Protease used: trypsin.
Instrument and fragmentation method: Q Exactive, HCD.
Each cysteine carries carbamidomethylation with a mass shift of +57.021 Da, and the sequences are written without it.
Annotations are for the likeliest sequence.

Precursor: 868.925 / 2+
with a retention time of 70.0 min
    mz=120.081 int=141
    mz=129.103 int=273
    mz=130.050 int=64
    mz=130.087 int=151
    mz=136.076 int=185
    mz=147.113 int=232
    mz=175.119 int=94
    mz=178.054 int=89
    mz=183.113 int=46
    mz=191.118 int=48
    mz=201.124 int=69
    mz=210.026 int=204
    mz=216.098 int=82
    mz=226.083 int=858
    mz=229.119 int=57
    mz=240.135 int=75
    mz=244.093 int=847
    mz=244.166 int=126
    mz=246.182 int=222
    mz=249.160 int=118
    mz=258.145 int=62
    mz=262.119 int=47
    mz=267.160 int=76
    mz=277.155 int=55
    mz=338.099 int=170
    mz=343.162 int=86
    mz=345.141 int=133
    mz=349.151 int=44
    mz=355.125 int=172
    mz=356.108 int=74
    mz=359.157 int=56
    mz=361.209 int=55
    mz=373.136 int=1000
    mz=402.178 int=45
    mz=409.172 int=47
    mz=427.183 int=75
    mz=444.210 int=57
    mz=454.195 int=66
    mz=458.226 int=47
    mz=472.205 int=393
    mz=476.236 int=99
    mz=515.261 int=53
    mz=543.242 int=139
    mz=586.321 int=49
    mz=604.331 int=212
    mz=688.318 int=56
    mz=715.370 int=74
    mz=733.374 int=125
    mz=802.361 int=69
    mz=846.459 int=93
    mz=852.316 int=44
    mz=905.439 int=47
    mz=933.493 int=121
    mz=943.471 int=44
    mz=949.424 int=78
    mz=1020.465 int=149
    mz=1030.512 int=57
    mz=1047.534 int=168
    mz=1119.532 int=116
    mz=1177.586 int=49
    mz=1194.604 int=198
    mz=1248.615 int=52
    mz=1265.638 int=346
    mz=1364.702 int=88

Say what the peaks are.
m/z 147.113: y(1) +K
m/z 246.182: y(2) +V
m/z 361.209: y(3) +D
m/z 476.236: y(4) +D
m/z 604.331: y(5) +K
m/z 733.374: y(6) +E
m/z 846.459: y(7) +L
m/z 933.493: y(8) +S
m/z 1047.534: y(9) +N
m/z 1194.604: y(10) +F
m/z 1265.638: y(11) +A
m/z 1364.702: y(12) +V
m/z 130.050: b(1) +[Acetyl]-S
m/z 244.093: b(2) +N
m/z 373.136: b(3) +E
m/z 472.205: b(4) +V
m/z 543.242: b(5) +A
m/z 129.103: y(1)-H2O
m/z 130.087: y(1)-NH3
m/z 458.226: y(4)-H2O
m/z 586.321: y(5)-H2O
m/z 715.370: y(6)-H2O
m/z 1030.512: y(9)-NH3
m/z 515.261: y(9)-H2O(2+)
m/z 1177.586: y(10)-NH3
m/z 1248.615: y(11)-NH3
m/z 226.083: b(2)-H2O
m/z 355.125: b(3)-H2O
m/z 356.108: b(3)-NH3
m/z 454.195: b(4)-H2O
m/z 216.098: a(2)
m/z 345.141: a(3)
m/z 444.210: a(4)
m/z 183.113: internal-SL-H2O
m/z 201.124: internal-SL
m/z 229.119: internal-EV
m/z 240.135: internal-EK-H2O
m/z 258.145: internal-EK
m/z 262.119: internal-FN
m/z 343.162: internal-NEV
m/z 349.151: internal-FNS
m/z 359.157: internal-KDD
m/z 120.081: imm. F

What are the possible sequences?
[Acetyl]-SNEVAFNSLEKDDVK 99%

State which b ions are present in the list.
b1, b2, b3, b4 and b5.